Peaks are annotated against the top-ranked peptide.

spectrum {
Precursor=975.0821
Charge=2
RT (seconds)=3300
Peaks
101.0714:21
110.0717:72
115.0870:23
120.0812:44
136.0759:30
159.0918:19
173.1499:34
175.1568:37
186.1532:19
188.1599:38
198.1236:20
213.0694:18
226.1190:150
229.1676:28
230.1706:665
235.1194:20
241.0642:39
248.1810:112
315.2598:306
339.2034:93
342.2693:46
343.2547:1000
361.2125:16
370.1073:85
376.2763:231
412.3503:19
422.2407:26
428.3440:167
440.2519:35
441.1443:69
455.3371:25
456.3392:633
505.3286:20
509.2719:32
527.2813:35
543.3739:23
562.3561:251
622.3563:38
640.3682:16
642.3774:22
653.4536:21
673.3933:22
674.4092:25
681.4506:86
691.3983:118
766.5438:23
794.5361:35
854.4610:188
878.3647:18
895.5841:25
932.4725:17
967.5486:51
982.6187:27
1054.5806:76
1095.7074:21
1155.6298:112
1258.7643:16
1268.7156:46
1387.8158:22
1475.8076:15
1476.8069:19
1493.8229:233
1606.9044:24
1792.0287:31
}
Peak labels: y1 376.2763; y2 562.3561; y3 691.3983; y4 854.4610; y5 967.5486; y6 1054.5806; y7 1155.6298; y8 1268.7156; y10 1493.8229; y11 1606.9044; b1 343.2547; b2 456.3392; b4 681.4506; b5 794.5361; b6 895.5841; b7 982.6187; b8 1095.7074; b9 1258.7643; b10 1387.8158; y3-H2O 673.3933; y10-H2O 1475.8076; y10-NH3 1476.8069; a1 315.2598; a2 428.3440; a4 653.4536; a5 766.5438; internal PQ-CO 198.1236; internal PQ 226.1190; internal IPQ 339.2034; internal PQIT 440.2519; internal PQITS 527.2813; internal PQITSI 640.3682; Q immonium 101.0714; Y immonium 136.0759; W immonium 159.0918; tag ion 230.1706
Peptide candidates:
#1 (tmt)-LIPQITSIYEWK(tmt)	near certain, 99%
Chemical formula: C88[13C]8H151N17[15N]2O23; Calculated mass: 1948.1439 Da; Mass error: +2.9 ppm; Protein: Protein CutA (CUTA, O60888); Species: Homo sapiens; Peptide ends: one end was not made by the enzyme

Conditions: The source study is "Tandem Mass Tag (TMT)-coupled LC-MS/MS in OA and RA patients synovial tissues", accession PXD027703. Sample source (organism): Homo sapiens. Sample conditions: run type: fraction series; material: synovial tissue; mixed groups: rheumatoid arthritis pools and osteoarthritis pools; extract: high pH reversed-phase peptide fraction. The peptides come from proteins digested with trypsin. Fragmentation: HCD; instrument: Q Exactive.